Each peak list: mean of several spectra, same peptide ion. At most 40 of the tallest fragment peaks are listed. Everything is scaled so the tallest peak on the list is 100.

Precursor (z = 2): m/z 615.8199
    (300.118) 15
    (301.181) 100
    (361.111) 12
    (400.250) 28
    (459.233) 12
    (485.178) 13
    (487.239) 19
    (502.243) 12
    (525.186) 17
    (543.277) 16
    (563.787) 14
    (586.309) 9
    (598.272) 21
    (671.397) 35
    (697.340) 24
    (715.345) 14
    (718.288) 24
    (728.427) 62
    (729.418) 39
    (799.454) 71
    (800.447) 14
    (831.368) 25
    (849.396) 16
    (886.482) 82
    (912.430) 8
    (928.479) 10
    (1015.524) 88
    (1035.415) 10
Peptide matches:
- SQESAGSALVPGK (99%)
Modified residues: none
Molecular formula: C51H87N15O20
Bonds covered: 7 of 12
Peak identities:
y3 +PGK 301.18
y4 +V 400.25
y7 +SAL 671.40
y9 +AG 799.45
y10 +S 886.48
y11 +E 1015.52
b8 718.29
b9 +L 831.37
y12-NH3++ 563.79
b10-H2O 912.43
y9 M+1 800.45

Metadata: Origin (species): Zea mays. The technique used to fragment the peptides was CID.